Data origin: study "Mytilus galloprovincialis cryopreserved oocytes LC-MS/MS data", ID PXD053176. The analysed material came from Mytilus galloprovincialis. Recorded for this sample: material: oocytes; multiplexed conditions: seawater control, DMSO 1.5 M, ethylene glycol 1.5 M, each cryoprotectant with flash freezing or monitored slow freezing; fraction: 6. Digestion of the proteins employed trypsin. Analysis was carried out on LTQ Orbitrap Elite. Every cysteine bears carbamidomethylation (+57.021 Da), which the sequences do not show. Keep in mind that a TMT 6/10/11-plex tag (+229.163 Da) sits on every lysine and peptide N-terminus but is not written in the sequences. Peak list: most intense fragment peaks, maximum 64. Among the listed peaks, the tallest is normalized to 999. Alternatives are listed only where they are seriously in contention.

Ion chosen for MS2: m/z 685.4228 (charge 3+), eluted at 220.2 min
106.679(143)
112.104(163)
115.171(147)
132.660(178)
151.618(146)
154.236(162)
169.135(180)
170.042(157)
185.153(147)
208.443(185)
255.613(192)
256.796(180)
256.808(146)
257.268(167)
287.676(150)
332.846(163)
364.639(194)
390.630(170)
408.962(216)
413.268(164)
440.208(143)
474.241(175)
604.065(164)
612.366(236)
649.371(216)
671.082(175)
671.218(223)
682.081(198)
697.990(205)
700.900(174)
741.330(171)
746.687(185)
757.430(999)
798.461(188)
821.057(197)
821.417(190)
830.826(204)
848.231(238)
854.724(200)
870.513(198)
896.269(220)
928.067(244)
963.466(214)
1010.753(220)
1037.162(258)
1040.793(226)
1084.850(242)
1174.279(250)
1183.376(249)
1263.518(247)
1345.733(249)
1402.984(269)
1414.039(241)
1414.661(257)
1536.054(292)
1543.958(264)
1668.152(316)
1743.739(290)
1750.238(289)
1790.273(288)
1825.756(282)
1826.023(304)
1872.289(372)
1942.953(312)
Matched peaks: 649.371 is y4; 474.241 is b2 +ED; 757.430 is b5 +VLA; 870.513 is b6 +I; 287.676 is y3-H2O 2+
Putative peptide: EDVLAIILPVLGDTK
Match probability: 0.90
Modifications: only the fixed ones
Intensity explained: 12%
Cleavages seen: 4 of 14
Source protein: 26S proteasome non-ATPase regulatory subunit 2 (MGAL_10B074769, A0A8B6HPY9)
Location: 479-493
Organism: Mytilus galloprovincialis
Precursor neutral mass: 2053.247 Da
Stretches of unproven order: E1-D2, V3-A5, I7-L11, G12-K15